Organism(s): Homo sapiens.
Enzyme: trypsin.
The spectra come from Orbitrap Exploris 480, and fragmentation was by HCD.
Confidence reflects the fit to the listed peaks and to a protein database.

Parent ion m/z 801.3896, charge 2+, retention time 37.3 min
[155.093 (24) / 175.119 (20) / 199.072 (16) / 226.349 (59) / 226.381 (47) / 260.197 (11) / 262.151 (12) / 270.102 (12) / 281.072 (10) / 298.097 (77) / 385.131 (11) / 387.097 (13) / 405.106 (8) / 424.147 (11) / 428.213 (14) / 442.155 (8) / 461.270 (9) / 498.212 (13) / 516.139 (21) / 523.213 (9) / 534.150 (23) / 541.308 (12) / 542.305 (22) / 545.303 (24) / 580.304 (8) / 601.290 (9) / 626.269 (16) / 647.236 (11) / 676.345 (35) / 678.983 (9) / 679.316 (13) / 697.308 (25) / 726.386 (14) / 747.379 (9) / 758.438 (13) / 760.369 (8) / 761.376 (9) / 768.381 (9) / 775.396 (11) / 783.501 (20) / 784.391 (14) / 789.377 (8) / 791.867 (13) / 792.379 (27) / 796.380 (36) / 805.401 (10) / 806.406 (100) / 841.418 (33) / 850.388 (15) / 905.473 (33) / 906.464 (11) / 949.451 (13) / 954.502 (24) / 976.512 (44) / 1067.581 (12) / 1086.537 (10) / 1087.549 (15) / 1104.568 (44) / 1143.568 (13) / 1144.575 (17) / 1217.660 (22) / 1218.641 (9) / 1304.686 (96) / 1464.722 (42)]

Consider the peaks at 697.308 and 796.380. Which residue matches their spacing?
The distance between the peaks is 99.072, which fits the residue mass of valine (V), 99.068.

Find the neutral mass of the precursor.
1600.765 Da [(m/z − 1.00728) × 2].

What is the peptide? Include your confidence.
HC(cam)SLQAVPEEIYR - confident, 99%

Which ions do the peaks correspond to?
175.119 (y1); 270.102 (a2); 298.097 (b2); 385.131 (b3); 498.212 (b4); 580.304 (y4); 626.269 (b5); 697.308 (b6); 768.381 (a7); 789.377 (y6-NH3); 792.379 (precursor-H2O++); 796.380 (b7); 806.406 (y6); 905.473 (y7); 976.512 (y8); 1087.549 (y9-NH3); 1104.568 (y9); 1217.660 (y10); 1304.686 (y11); 1464.722 (y12)

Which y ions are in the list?
y1, y4, y6, y7, y8, y9, y10, y11 and y12.

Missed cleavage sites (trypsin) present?
The peptide contains none.

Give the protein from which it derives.
Protein scribble homolog (SCRIB, Q14160), residues 21 to 33.

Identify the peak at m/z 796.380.
What appears at m/z 796.380 is b7, namely the first 7 residues (HCSLQAV), charge 1+.